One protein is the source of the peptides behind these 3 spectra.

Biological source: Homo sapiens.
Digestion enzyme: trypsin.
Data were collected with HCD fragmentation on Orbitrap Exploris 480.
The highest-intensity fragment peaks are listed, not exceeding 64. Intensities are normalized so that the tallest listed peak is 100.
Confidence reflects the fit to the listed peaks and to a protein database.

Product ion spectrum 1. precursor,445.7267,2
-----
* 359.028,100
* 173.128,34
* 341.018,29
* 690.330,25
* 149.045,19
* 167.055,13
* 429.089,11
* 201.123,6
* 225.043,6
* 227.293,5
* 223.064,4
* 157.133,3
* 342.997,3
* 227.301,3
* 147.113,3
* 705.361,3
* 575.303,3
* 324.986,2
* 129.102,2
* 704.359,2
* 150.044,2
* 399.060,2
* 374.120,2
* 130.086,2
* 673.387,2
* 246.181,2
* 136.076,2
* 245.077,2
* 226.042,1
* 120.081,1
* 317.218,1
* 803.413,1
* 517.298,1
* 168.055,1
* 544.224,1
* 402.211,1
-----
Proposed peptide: SLN(deam)EEAVK
Match probability: 99%
Runners-up: none
Fragment ions:
* 129.102 = y1-H2O
* 130.086 = y1-NH3
* 147.113 = y1
* 173.128 = a2
* 201.123 = b2
* 246.181 = y2
* 317.218 = y3
* 374.120 = int. N(deam)EE
* 402.211 = y7(2+)
* 575.303 = y5
* 690.330 = y6
* 803.413 = y7

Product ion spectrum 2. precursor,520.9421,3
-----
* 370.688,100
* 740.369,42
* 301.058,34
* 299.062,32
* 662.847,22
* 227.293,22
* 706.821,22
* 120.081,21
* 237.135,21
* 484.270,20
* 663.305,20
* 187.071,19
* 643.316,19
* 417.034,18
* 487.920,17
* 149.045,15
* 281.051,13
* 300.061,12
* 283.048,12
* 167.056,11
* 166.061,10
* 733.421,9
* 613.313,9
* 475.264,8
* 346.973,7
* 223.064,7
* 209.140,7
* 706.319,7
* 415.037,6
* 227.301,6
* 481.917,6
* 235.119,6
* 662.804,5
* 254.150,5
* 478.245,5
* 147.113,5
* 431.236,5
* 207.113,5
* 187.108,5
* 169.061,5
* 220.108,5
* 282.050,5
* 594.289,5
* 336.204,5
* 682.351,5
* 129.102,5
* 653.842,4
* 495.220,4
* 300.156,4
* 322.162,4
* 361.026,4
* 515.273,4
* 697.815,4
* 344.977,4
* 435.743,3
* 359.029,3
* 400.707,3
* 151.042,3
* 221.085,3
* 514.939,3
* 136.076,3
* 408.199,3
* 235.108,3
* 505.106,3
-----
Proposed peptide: VHVEEPHTETVRK
Match probability: 99%
Runners-up: none
Fragment ions:
* 129.102 = y1-H2O
* 147.113 = y1
* 209.140 = a2
* 237.135 = b2
* 336.204 = b3
* 435.743 = y7(2+)
* 475.264 = y8-H2O(2+)
* 484.270 = y8(2+)
* 487.920 = y12(3+)
* 514.939 = precursor-H2O(3+)
* 515.273 = precursor-NH3(3+)
* 594.289 = b5
* 613.313 = y10(2+)
* 653.842 = y11-H2O(2+)
* 662.847 = y11(2+)
* 733.421 = y6

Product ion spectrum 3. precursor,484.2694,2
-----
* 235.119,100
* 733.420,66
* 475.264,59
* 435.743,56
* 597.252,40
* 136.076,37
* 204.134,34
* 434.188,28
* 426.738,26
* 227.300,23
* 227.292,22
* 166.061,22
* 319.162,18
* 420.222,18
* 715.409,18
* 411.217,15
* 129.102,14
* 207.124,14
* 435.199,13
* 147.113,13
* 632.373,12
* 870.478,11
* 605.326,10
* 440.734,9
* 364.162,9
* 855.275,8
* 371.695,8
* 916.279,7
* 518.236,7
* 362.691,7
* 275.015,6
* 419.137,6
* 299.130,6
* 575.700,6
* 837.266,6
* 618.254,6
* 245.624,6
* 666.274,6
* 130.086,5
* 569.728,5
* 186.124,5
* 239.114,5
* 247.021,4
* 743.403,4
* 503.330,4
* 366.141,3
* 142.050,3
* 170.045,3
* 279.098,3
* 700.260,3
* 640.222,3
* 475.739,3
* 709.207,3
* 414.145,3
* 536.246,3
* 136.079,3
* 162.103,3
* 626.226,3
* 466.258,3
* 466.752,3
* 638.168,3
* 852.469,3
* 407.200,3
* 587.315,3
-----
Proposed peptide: PHTETVRK
Match probability: 99%
Runners-up: none
Fragment ions:
* 129.102 = y1-H2O
* 130.086 = y1-NH3
* 147.113 = y1
* 207.124 = a2
* 235.119 = b2
* 239.114 = int. HT
* 411.217 = b7(2+)
* 426.738 = y7-H2O(2+)
* 435.743 = y7(2+)
* 475.264 = precursor-H2O(2+)
* 503.330 = y4
* 632.373 = y5
* 715.409 = y6-H2O
* 733.420 = y6
* 852.469 = y7-H2O
* 870.478 = y7

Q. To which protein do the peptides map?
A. Alpha-2-macroglobulin (A2M, P01023).

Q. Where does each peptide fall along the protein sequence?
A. VHVEEPHTETVRK (721-733), PHTETVRK (726-733), SLNEEAVK (1169-1176).

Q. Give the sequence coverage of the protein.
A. 21 of the 1474 residues, or 1%.